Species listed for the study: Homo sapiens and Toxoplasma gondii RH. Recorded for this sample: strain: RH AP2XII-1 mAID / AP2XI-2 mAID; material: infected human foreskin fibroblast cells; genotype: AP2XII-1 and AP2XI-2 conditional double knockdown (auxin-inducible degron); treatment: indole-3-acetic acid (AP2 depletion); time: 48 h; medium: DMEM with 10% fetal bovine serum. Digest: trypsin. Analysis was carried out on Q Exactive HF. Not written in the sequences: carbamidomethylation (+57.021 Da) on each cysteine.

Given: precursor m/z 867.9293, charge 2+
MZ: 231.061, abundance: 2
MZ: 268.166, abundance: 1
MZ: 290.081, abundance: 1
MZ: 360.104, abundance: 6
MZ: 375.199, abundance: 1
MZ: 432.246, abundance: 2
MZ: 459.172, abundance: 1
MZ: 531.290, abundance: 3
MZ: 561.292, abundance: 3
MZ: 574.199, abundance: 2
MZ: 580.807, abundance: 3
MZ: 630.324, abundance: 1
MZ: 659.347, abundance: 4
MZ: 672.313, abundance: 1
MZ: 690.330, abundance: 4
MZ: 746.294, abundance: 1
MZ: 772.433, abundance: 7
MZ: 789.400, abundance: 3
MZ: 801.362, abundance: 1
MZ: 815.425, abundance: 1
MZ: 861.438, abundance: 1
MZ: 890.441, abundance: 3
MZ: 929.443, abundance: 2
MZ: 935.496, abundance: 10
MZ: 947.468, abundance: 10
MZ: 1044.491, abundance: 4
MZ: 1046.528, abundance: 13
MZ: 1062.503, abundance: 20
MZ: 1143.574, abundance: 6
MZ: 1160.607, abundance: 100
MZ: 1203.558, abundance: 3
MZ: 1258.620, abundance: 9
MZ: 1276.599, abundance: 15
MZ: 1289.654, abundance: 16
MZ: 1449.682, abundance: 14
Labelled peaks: y3 +AER = 375.199, y5 +GV = 531.290, y6 +Q = 659.347, y7 +L = 772.433, y8 +Y = 935.496, y10 +PQ = 1160.607, y10²⁺ = 580.807, y11 +E = 1289.654, y12 +C = 1449.682, y9-NH3 = 1046.528, y10-NH3 = 1143.574, b3-H2O = 268.166, internal CE = 290.081, internal PQYLQ = 630.324
First choice: VSVCEPQYLQGVAER
Confidence: 99%
PTMs: only the fixed ones | Precursor error: +1.9 ppm | Share of listed intensity explained: 65% | Bond coverage: 8 of 14 | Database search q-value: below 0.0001 | From protein: SAG-related sequence SRS44 (BN1205_081610, B9QEX1) | Protein positions: 419-433 | Observed mass: 1733.844 Da | Residues the ladder does not order: V1-V3, P6-Q7, G11-V12, A13-R15